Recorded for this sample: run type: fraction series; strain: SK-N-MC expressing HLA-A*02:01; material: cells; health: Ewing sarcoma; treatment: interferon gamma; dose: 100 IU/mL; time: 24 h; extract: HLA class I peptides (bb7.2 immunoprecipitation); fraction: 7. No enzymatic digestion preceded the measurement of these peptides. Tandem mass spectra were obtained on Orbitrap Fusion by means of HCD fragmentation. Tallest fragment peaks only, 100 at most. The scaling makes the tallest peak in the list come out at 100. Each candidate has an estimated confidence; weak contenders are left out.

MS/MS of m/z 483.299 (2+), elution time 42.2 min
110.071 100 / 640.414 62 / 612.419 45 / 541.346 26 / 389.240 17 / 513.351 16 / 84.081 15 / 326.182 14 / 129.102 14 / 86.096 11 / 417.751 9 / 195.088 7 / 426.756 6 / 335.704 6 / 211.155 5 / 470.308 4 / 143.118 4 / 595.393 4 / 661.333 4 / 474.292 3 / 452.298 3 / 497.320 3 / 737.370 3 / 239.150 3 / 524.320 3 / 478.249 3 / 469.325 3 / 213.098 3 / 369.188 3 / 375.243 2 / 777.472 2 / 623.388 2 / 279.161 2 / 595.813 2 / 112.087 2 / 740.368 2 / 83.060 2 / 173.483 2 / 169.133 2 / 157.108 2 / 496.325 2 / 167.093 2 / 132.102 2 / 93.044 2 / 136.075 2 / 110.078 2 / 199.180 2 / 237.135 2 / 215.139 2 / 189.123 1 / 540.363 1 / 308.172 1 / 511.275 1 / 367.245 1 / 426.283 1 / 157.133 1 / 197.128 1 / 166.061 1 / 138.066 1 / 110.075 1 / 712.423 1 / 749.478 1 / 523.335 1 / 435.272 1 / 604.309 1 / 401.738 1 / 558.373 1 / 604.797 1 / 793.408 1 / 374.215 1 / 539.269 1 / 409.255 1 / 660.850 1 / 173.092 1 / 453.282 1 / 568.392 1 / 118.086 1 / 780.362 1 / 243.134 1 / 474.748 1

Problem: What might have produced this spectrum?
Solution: RVLTAVHGI
Conf.: confident, 99%
Other possibilities: none

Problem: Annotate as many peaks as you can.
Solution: 86.096 (imm(L/I)), 110.071 (imm(H)), 112.087 (imm(R-NH3)), 132.102 (y1), 167.093 (int HG-CO), 173.092 (int TA), 189.123 (y2), 195.088 (int HG), 197.128 (int LT-H2O), 215.139 (int LT), 237.135 (int VH), 239.150 (b2-NH3), 308.172 (y3-H2O), 326.182 (y3), 389.240 (b7 2+), 417.751 (b8 2+), 452.298 (b4-H2O), 453.282 (b4-NH3), 470.308 (b4), 474.292 (precursor-H2O 2+), 513.351 (a5), 523.335 (b5-H2O), 524.320 (b5-NH3), 541.346 (b5), 612.419 (a6), 623.388 (b6-NH3), 640.414 (b6), 749.478 (a7), 777.472 (b7)